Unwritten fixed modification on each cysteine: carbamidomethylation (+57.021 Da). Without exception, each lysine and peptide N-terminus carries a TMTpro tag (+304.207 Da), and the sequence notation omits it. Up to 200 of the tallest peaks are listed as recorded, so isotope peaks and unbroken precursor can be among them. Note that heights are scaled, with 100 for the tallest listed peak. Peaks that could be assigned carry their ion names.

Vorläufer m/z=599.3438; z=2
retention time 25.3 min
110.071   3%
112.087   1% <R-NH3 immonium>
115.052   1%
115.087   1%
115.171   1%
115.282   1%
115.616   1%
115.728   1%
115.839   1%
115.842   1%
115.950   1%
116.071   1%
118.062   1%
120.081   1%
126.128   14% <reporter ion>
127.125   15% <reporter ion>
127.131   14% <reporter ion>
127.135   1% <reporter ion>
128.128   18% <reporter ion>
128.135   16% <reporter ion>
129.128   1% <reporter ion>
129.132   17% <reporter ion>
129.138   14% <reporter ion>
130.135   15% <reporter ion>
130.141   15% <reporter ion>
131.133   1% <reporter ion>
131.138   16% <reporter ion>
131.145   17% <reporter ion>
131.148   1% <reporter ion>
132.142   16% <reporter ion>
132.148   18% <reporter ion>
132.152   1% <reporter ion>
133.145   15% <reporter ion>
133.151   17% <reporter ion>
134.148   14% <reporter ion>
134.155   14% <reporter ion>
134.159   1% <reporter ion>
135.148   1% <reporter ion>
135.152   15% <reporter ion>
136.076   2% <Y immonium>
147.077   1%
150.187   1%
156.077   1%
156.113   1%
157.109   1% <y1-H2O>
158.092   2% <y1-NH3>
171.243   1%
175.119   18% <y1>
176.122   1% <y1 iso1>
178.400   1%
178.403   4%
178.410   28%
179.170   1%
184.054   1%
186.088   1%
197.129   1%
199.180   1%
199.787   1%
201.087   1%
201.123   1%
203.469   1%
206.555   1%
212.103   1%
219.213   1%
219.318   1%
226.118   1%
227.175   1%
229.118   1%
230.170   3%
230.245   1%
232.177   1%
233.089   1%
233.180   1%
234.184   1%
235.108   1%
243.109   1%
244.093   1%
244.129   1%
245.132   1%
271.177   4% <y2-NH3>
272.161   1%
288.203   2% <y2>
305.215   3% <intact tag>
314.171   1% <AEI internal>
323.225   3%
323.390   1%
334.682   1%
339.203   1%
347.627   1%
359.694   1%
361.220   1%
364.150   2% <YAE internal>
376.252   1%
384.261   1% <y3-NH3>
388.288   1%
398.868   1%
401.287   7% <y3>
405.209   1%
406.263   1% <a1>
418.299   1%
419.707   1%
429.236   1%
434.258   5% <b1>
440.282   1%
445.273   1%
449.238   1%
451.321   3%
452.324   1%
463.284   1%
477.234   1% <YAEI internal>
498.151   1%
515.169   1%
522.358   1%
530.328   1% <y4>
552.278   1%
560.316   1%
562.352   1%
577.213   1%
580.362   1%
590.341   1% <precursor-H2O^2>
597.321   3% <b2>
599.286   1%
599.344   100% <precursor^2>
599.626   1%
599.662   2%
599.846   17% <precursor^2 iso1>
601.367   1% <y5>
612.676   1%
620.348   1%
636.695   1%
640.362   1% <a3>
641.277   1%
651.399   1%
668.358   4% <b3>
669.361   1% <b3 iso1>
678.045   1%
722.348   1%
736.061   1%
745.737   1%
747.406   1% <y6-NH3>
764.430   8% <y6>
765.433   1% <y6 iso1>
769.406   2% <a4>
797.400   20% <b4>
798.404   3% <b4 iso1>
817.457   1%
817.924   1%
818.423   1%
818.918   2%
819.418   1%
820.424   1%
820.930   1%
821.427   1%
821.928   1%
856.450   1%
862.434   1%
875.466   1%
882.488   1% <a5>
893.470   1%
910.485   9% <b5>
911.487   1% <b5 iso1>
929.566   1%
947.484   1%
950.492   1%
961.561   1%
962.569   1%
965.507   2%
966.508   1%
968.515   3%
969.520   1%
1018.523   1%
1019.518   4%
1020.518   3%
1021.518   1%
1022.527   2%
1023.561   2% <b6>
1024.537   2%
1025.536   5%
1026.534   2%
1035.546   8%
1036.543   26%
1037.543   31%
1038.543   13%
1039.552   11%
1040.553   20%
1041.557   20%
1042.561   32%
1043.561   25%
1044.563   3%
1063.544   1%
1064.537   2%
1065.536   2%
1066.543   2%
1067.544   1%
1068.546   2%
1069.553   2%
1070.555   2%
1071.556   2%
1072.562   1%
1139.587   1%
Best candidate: EYAEIIR
How sure: 99%
Mods: only the fixed ones
Molecular formula: C48[13C]7H89N11[15N]2O16
Cleavages seen: 6 of 6
Neutral mass: 1196.673 Da

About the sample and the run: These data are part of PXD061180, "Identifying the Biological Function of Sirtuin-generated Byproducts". organism=Homo sapiens. The sample: strain: HCT116; material: cell lysate; extract: soluble fraction after 48-58 °C heat gradient; multiplexed treatments: water control, O-acetyl-ADP-ribose, ADP-ribose, nicotinamide, NAD, AMP (1 mM each). The peptides come from proteins digested with trypsin. The instrument was Orbitrap Fusion Lumos, and the fragmentation method was HCD.